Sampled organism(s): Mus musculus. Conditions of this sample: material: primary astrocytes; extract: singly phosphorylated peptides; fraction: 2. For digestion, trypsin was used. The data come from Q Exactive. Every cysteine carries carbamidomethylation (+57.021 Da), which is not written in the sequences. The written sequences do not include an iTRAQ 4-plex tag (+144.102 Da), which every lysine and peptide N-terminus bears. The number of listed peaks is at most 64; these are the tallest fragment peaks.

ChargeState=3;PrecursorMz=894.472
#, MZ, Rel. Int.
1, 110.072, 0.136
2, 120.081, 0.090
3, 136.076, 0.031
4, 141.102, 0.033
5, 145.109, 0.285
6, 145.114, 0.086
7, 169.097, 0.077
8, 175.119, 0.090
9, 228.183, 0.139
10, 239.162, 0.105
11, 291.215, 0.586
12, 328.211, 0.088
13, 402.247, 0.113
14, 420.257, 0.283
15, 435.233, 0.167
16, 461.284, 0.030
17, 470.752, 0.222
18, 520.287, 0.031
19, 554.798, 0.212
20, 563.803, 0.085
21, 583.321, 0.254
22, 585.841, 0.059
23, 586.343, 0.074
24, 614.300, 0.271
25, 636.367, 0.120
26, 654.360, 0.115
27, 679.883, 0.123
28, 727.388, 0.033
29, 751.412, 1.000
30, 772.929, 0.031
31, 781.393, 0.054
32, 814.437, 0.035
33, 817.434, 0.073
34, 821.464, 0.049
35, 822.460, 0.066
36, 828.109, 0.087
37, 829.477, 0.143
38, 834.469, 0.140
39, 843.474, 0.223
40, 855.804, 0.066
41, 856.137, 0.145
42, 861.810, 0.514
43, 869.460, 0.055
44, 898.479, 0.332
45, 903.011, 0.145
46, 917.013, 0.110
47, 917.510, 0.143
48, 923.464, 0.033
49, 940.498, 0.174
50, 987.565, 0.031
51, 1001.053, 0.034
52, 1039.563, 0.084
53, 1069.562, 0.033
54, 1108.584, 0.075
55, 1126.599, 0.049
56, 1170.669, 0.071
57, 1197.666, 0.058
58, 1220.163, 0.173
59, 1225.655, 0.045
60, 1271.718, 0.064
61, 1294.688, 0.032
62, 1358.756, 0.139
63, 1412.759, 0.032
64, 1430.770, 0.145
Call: S(ph)REDLAAAVSVSTKFPAYEK (confidence 99%)
Bond coverage: 11 of 19
Protein match: Tight junction protein 2 (Tjp2, Q9Z0U1)
Position in protein: 684-703
Taxon: Mus musculus
Neutral mass: 2680.394 Da
Order not fixed by the main ion series: S1-A8, S10-V11
Fragment assignments: 291.215 y1, 420.257 y2, 583.321 y3, 654.360 y4, 751.412 y5, 898.479 y6, 1170.669 y7, 585.841 y7++, 1271.718 y8, 636.367 y8++, 1358.756 y9, 679.883 y9++, 772.929 y11++, 822.460 y12++, 402.247 y2-H2O, 614.300 b4-H3PO4, 727.388 b5-H3PO4, 869.460 b7-H3PO4, 435.233 b7-H3PO4++, 940.498 b8-H3PO4, 470.752 b8-H3PO4++, 1039.563 b9-H3PO4, 520.287 b9-H3PO4++, 1126.599 b10-H3PO4, 563.803 b10-H3PO4++, 1225.655 b11-H3PO4, 843.474 b14-H3PO4++, 917.013 b15-H3PO4++, 1001.053 b17-H3PO4++, 861.810 parent-H3PO4+++, 141.102 PA-CO internal, 169.097 PA internal, 461.284 STK internal, 120.081 imm. F, 136.076 imm. Y, 145.109 whole tag, 586.343 y7++ M+1, 917.510 b15-H3PO4++ M+1